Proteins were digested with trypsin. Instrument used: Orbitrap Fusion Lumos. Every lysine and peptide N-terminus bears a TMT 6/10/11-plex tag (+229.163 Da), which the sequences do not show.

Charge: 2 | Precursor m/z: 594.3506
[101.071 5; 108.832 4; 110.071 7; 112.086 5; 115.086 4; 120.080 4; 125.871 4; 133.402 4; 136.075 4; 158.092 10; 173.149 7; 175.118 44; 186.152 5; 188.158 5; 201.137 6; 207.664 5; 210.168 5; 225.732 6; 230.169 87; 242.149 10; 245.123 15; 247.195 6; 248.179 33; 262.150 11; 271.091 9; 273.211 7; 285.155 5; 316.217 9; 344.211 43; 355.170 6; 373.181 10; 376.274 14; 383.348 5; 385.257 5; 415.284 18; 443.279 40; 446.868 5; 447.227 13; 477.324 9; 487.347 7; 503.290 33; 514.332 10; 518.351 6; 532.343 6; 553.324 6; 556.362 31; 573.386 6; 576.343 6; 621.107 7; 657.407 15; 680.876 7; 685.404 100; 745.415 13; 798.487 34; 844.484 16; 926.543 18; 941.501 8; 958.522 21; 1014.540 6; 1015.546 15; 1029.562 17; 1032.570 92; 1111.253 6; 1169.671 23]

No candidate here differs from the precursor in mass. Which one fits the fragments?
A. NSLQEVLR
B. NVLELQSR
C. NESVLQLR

Best fit: B

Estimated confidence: 99%
Annotated peaks: {"175.12": "y1", "262.15": "y2", "503.29": "y4", "745.42": "y6", "844.48": "y7", "344.21": "b1", "443.28": "b2", "556.36": "b3", "685.40": "b4", "798.49": "b5", "926.54": "b6", "158.09": "y1-17", "245.12": "y2-17", "373.18": "y3-17", "316.22": "a1", "415.28": "a2", "657.41": "a4", "242.15": "LQ internal", "101.07": "imm Q", "112.09": "imm R-17", "230.17": "tag ion"}